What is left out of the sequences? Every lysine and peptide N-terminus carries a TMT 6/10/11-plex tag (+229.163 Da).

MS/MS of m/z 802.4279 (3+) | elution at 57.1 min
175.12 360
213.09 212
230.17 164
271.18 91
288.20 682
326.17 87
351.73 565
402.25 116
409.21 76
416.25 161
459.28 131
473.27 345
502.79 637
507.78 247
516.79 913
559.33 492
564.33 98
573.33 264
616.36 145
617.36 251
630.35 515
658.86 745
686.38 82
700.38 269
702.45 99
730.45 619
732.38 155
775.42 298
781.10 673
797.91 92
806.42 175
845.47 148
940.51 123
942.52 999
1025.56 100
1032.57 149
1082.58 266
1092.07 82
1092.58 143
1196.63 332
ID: KDENSINGM[+15.9949]PDITVEIR
Est. probability: 99%
Runners-up: nothing close
Modifications: oxidation on M9 | Precursor mass error: -2.3 ppm | Intensity explained: 76% | Cleavages seen: 13 of 16 | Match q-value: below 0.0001 | From protein: Glycogen debranching enzyme (AGL, A8BQB4) | Location: 792-808 | Organism: Equus caballus | Residues whose order the peaks leave open: K1-D2, T13-E15
Fragment assignments:
175.12 360 y1
213.09 212 int. PD
230.17 164 tag ion
271.18 91 y2-17
288.20 682 y2
326.17 87 int. PDI
351.73 565 b2(2+)
402.25 116 ?
409.21 76 ?
416.25 161 b3(2+)
459.28 131 ?
473.27 345 b4(2+)
502.79 637 ?
507.78 247 b5-18(2+)
516.79 913 b5(2+)
559.33 492 ?
564.33 98 b6-18(2+)
573.33 264 b6(2+)
616.36 145 ?
617.36 251 y5
630.35 515 b7(2+)
658.86 745 b8(2+)
686.38 82 ?
700.38 269 ?
702.45 99 b2
730.45 619 y6
732.38 155 b9(2+)
775.42 298 ?
781.10 673 parent-64(3+)
797.91 92 ?
806.42 175 ?
845.47 148 y7
940.51 123 ?
942.52 999 y8
1025.56 100 y9-64
1032.57 149 b5
1082.58 266 y10-64
1092.07 82 ?
1092.58 143 ?
1196.63 332 y11-64

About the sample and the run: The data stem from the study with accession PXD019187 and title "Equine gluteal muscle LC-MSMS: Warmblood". Sample species: Equus caballus. Conditions of this sample: strain: Warmblood; material: gluteus medius muscle; mixed groups: myofibrillar myopathy and control horses in one TMT10 set; extract: RIPA buffer protein extract, tryptic peptides. Proteins were digested with trypsin. What were the spectra measured on? Q Exactive HF.